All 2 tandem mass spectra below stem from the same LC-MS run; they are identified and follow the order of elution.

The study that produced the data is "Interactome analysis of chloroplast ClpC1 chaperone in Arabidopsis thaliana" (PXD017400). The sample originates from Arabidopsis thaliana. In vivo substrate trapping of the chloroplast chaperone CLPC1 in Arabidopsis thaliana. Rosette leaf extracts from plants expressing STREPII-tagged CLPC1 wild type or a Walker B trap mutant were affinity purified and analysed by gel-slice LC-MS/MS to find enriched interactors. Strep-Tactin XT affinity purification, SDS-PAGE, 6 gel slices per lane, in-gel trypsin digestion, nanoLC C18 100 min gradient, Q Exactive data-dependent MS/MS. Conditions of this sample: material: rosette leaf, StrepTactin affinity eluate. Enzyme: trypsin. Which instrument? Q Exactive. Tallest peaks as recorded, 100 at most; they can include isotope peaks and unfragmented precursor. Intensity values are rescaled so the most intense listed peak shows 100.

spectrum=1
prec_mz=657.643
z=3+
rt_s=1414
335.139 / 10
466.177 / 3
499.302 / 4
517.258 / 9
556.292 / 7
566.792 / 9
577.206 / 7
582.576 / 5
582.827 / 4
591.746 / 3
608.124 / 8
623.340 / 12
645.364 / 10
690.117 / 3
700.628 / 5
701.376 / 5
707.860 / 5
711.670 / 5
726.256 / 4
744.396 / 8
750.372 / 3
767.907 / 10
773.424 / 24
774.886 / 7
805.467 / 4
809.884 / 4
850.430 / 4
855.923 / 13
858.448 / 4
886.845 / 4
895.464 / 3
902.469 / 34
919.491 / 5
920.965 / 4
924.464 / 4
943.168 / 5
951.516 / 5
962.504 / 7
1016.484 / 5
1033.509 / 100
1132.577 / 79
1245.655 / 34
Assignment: MEYGNMLVMEQENVKR
Estimated confidence: fairly high
Explained intensity: 71% | Bond coverage: 7 of 15 | Specificity: one end was not made by the enzyme
Peaks accounted for: y5 (645.364); y6 (773.424); y7 (902.469); y8 (1033.509); y8 2+ (517.258); y9 (1132.577); y9 2+ (566.792); y10 (1245.655); y10 2+ (623.340); y14 2+ (855.923); b6 (726.256); y4-NH3 (499.302); y8-NH3 (1016.484); b5-H2O (577.206); int(YGNM) (466.177)

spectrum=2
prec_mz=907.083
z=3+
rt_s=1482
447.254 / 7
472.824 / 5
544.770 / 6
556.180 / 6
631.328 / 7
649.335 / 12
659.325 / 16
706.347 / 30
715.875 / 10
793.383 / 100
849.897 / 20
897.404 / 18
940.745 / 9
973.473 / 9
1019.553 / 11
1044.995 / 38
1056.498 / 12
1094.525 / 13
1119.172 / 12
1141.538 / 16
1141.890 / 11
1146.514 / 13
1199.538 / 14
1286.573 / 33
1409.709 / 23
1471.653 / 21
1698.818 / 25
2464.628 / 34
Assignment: SSNQDVGSFVGGINASGGFSSDMKQSR
Estimated confidence: fairly high
Explained intensity: 34% | Bond coverage: 7 of 26 | Specificity: one end was not made by the enzyme
Peaks accounted for: y5 (649.335); y11 (1199.538); y12 (1286.573); y14 (1471.653); y17 (1698.818); y17 2+ (849.897); y21 2+ (1044.995); y22 2+ (1094.525); y5-H2O (631.328)